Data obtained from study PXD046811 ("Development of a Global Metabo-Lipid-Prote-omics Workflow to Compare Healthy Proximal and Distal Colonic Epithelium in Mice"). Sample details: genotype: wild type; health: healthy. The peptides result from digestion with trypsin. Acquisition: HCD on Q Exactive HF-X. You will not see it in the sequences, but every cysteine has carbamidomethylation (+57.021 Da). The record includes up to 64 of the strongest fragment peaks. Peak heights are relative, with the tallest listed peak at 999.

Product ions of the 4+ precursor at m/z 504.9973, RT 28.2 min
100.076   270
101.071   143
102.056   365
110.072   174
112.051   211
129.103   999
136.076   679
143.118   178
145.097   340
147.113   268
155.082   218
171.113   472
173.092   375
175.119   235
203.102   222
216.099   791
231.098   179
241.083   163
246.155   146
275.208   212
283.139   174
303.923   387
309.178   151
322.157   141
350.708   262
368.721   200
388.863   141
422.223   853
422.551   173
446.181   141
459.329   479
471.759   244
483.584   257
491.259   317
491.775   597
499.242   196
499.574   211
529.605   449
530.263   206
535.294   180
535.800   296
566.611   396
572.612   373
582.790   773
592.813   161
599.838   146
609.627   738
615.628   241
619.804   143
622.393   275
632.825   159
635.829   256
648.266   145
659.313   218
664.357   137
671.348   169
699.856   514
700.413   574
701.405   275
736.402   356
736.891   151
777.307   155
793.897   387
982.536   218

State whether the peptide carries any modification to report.
Nope.

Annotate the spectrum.
- y_1, 175.119
- y_5^2, 309.178
- y_7^2, 422.223
- y_8^2, 471.759
- y_9^2, 535.800
- y_10^2, 599.838
- y_11^2, 664.357
- y_13^3, 491.259
- y_14^2, 793.897
- y_14^3, 529.605
- y_15^3, 572.612
- y_16^3, 615.628
- b_2, 173.092
- b_2-H2O, 155.082
- a_2, 145.097
- Q immonium, 101.071
- E immonium, 102.056

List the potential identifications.
#1 ATEEDGSEQKVPEATNRR - 0.99